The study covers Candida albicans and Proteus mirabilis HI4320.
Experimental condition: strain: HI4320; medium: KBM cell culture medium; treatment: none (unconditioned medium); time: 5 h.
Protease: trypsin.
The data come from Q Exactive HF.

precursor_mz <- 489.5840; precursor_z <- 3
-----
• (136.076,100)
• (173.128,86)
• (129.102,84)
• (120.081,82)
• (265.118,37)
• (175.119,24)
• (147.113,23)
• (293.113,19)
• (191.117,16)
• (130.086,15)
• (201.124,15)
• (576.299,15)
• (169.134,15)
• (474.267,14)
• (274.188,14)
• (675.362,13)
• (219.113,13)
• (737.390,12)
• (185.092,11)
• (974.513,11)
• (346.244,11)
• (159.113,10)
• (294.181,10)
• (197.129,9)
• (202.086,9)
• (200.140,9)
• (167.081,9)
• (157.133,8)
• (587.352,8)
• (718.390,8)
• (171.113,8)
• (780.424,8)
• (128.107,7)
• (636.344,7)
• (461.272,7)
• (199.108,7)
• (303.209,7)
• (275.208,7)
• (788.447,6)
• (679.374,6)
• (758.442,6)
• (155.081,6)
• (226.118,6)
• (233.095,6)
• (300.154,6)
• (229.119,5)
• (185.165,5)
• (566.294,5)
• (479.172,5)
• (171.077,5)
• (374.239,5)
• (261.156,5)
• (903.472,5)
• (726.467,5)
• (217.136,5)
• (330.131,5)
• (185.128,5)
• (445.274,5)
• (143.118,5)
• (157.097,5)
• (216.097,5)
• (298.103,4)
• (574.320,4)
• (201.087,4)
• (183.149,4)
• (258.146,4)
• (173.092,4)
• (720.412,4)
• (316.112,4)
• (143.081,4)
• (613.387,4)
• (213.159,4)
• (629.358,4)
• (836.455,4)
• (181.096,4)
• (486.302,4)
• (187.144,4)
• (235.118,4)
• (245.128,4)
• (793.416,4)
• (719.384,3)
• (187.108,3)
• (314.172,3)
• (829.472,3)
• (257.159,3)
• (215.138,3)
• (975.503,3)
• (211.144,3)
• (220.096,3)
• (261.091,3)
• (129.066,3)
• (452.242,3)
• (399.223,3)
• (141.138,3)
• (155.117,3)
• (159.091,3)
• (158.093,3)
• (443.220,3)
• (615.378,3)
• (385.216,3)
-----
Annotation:
mz,ion
147.113,y1
275.208,y2
346.244,y3
461.272,y4
576.299,y5
675.362,y6
788.447,y7
903.472,y8
452.242,y8^2
974.513,y9
201.124,b2
129.102,y1-18
130.086,y1-17
173.128,a2
298.103,internal EAD-18
300.154,internal ADL
316.112,internal EAD
330.131,internal VDD
399.223,internal ADLV
136.076,imm. Y
Candidate: SLYEADLVDDAKK
Estimated probability: 99%
Not ruled out: -
Matched intensity: 41% | Bond coverage: 10 of 12 | Species: Proteus mirabilis | Stretches of unproven order: S1-L2, Y3-E4
Probable second peptide in the scan: FAALEAAGVK, 2+, precursor 488.78. Ions: b2 219.113, y4 374.239, y5 445.274, y6 574.320, y8 758.442, y9 829.472